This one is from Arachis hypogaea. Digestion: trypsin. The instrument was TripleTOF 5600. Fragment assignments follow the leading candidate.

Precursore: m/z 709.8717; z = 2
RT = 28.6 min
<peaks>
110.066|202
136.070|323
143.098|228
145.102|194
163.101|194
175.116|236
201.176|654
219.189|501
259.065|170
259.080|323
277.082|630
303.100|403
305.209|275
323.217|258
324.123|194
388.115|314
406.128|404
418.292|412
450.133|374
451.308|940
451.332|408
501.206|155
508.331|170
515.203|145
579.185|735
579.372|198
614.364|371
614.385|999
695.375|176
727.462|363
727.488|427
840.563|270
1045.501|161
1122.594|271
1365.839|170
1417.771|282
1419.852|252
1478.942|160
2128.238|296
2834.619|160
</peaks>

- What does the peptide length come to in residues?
  It has 8 residues.

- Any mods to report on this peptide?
  Yes, namely acetylation on the N-terminus, oxidation on M3 and an iTRAQ 8-plex tag on K8.

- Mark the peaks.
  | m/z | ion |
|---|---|
| 303.100 | b2 |
| 388.115 | EM[Oxidation]E-H2O internal |
| 406.128 | EM[Oxidation]E internal |
| 450.133 | b3 |
| 579.185 | b4 |
| 614.385 | y2 |
| 727.462 | y3 |
| 840.563 | y4 |

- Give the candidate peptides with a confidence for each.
  [Acetyl]-MEM[Oxidation]ELIYK[iTRAQ8plex] (prob. 99%)

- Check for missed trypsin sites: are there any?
  There are none.